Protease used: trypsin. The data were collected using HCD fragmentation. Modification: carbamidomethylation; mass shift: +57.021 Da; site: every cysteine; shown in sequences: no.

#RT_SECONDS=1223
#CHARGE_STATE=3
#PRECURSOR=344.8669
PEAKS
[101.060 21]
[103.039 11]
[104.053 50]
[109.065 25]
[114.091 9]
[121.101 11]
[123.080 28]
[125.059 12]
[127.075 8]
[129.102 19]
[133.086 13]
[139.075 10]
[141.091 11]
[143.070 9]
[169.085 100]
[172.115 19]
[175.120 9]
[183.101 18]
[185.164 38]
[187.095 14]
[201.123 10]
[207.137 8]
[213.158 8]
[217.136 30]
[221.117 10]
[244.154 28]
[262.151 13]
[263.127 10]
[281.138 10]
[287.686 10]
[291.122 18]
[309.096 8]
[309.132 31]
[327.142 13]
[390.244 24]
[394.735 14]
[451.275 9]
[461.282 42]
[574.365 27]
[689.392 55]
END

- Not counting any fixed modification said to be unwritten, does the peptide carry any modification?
  No reportable modification.

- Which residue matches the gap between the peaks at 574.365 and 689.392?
  Gap: 115.027 | Match: aspartate (D) | Residue mass: 115.027

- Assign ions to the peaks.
  175.12 y1+ | 262.15 y2+ | 390.24 y3+ | 461.28 y4+ | 574.37 y5+ | 287.69 y5++ | 689.39 y6+ | 394.74 y7++ | 451.28 y8++ | 217.14 a2+ | 104.05 M immonium

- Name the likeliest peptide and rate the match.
  MLVDLAKSR
Est. probability: 0.99
Not ruled out: n/a

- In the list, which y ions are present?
  y1, y2, y3, y4, y5, y6, y7 and y8.